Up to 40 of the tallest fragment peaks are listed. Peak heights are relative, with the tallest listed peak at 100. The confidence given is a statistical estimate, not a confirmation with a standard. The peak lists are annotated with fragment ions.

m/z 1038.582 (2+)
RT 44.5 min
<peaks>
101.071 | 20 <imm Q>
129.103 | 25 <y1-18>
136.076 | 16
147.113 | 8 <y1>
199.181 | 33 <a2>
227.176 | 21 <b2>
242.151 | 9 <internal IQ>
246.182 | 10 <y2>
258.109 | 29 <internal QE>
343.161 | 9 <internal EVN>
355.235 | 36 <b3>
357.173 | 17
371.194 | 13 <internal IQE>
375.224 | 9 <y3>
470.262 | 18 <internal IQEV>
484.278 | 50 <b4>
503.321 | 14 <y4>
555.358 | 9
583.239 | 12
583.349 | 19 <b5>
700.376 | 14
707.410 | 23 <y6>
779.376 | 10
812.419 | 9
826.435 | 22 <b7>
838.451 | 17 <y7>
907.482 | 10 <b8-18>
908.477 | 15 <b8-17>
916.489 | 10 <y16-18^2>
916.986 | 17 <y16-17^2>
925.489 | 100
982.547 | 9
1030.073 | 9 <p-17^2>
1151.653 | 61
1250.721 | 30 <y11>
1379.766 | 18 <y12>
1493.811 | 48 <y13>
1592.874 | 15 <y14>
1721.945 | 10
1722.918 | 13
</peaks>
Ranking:
1) IIQEVNEVLISMGFKEVK	99%
Mods: none
Share of listed intensity explained: 67%
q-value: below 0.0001
Protein: Phenylalanine--tRNA ligase alpha subunit (pheS, Q6LX56)
Species: Methanococcus maripaludis
Observed mass: 2075.149 Da
Stretches of unproven order: V8-S11, G13-F14

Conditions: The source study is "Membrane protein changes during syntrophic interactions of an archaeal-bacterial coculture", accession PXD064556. The study covers Nitratidesulfovibrio vulgaris str. Hildenborough and Methanococcus maripaludis S2. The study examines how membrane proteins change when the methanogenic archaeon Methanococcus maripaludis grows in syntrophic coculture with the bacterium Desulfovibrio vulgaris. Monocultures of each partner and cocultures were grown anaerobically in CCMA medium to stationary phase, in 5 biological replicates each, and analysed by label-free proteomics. Recorded for this sample: treatment: monoculture; material: whole cells; medium: CCMA medium, anaerobic, 37 °C; time: stationary phase. Proteins were proteolysed with trypsin. Fragment spectra were generated by HCD and measured on Orbitrap Exploris 480.